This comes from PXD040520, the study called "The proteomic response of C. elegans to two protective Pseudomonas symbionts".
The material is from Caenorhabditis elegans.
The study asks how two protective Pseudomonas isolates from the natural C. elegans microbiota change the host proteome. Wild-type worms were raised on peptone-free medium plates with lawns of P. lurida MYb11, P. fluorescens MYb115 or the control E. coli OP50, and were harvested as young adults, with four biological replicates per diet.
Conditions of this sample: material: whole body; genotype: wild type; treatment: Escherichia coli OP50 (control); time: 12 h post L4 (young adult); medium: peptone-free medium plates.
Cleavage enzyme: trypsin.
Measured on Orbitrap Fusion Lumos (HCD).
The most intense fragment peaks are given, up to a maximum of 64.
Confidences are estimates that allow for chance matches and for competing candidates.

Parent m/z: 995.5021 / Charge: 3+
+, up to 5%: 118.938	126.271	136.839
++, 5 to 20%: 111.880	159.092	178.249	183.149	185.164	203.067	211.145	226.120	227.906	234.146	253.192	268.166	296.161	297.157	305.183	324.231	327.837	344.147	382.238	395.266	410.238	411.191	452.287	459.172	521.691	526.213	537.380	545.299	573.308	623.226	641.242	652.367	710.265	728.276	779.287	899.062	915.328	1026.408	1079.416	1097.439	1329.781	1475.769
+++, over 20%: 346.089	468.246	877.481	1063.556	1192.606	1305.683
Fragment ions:
- y2+ +SK, 234.15
- y3+ +A, 305.18
- y4+ +Y, 468.25
- y6+ +AL, 652.37
- y8+ +PQ, 877.48
- y9+ +W, 1063.56
- y10+ +E, 1192.61
- y11+ +L, 1305.68
- y13+ +GL, 1475.77
- b3+ +[Gln->pyro-Glu]-QAI, 296.16
- b4+ +D, 411.19
- b5+ +D, 526.21
- b6+ +D, 641.24
- b7+ +S, 728.28
- b6-H2O+, 623.23
- b7-H2O+, 710.27
- b10-H2O+, 1026.41
- b11-H2O+, 1097.44
- a3+, 268.17
- int PI-CO, 183.15
- int DS, 203.07
- int PI, 211.15
- int PQ, 226.12
- int PQA, 297.16
- int PIL, 324.23
- int IDD, 344.15
- int DDD, 346.09
- int APIL, 395.27
- int PQAL, 410.24
- int PILAG, 452.29
- int IDDD, 459.17
- int PQALY, 573.31
- imm(W), 159.09
Sequence: [Gln->pyro-Glu]-QAIDDDSSQTAPILAGLLEWPQALYASK 0.99
Mods: cyclisation to pyroglutamate on the N-terminus
Formula: C134H206N32O45
Calculated monoisotopic mass: 2983.4815 Da
Precursor error: +1.0 ppm
Matched intensity: 80%
Backbone bonds with an ion: 14 of 27
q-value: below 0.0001
Observed mass: 2983.484 Da
Residues whose order the peaks leave open: Q1-I3, S8-A15, G16-L17, P21-Q22, A23-L24, S27-K28